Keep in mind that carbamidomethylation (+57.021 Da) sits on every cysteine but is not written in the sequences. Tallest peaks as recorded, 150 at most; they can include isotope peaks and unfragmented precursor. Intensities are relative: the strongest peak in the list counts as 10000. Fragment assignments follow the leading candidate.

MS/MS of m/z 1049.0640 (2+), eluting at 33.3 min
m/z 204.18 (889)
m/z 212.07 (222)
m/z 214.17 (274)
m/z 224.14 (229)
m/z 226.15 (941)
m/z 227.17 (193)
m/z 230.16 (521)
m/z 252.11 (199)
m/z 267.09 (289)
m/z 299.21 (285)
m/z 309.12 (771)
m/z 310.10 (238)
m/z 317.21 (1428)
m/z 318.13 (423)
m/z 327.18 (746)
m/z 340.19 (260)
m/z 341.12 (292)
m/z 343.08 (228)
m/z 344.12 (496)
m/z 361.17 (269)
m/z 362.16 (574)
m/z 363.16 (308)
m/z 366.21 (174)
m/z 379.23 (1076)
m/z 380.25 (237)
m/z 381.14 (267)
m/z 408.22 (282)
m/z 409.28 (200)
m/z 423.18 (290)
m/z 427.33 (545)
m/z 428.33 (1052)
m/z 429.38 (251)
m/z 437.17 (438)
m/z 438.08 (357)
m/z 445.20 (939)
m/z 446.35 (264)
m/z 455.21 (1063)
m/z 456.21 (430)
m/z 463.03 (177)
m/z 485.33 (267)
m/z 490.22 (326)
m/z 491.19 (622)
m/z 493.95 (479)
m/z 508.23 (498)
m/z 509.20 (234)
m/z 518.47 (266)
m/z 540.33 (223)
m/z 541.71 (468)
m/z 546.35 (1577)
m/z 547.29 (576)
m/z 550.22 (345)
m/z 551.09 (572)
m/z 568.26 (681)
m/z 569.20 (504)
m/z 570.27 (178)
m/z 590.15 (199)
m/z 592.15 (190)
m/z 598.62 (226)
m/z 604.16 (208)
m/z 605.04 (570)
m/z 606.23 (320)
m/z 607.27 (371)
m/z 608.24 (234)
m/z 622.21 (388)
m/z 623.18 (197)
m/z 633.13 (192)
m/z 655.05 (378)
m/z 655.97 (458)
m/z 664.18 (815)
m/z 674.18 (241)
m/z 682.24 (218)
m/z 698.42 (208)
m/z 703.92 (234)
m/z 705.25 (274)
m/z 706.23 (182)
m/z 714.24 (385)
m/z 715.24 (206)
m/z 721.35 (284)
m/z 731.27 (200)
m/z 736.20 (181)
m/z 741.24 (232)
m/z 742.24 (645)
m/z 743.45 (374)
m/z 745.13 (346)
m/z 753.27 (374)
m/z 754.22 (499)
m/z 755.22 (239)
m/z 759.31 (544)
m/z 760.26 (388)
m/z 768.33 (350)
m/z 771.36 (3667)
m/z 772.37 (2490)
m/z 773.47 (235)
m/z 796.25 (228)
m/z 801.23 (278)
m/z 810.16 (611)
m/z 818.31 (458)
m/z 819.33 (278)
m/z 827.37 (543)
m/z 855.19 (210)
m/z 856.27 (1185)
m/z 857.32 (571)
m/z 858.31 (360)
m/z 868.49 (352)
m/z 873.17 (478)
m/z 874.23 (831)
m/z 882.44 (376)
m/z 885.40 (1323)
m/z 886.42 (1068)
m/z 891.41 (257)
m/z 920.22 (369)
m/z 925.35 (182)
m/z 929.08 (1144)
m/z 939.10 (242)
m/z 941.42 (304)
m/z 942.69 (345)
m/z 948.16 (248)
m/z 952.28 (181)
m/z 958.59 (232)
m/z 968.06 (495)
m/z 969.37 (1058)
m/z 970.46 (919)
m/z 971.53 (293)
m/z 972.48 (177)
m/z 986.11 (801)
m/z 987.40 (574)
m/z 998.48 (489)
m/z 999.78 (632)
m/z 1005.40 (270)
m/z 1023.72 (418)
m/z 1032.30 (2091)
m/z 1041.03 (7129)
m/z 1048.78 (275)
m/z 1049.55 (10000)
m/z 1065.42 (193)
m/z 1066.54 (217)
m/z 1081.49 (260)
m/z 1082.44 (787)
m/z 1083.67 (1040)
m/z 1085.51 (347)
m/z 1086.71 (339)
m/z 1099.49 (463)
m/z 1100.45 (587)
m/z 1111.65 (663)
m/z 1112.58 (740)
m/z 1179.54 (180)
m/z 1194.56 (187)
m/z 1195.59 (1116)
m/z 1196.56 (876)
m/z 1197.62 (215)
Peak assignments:
- y2 +GK, 204.18
- y3 +L, 317.21
- y4 +Q, 445.20
- y5 +T, 546.35
- y7 +PQ, 771.36
- y8 +N, 885.40
- y10 +LL, 1111.65
- b3 +QLH, 379.23
- b4 +E, 508.23
- b5 +N, 622.21
- b6 +H, 759.31
- b9 +NIL, 1099.49
- y3-H2O, 299.21
- b2-H2O, 224.14
- b3-H2O, 361.17
- b3-NH3, 362.16
- b4-H2O, 490.22
- b4-NH3, 491.19
- b6-NH3, 742.24
- b7-NH3, 856.27
- b8-NH3, 969.37
- b9-H2O, 1081.49
- b9-NH3, 1082.44
- b10-H2O, 1194.56
- b10-NH3, 1195.59
- a2, 214.17
- precursor-NH3²⁺, 1041.03
- b3 M+1, 380.25
- y4 M+1, 446.35
- y5 M+1, 547.29
- b5 M+1, 623.18
- b7-NH3 M+1, 857.32
- b10-NH3 M+1, 1196.56
Peptide: QLHENHNILLNPQTQLGK, probability 99%
Molecular formula: C91H149N29O28
Bond coverage: 12 of 17
Protein match: Kanosamine-6-phosphate phosphatase (ntdB, O07565)
Protein positions: 130-147
Species: Bacillus subtilis

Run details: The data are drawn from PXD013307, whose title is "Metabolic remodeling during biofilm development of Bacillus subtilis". Species: Bacillus subtilis subsp. subtilis NCIB 3610 = ATCC 6051 = DSM 10. Conditions of this sample: strain: NCIB 3610; material: pellicle biofilm cells; time: 32 h. Cleavage enzyme: trypsin. Which fragmentation method? HCD. Fragment tolerance: 0.5 m/z.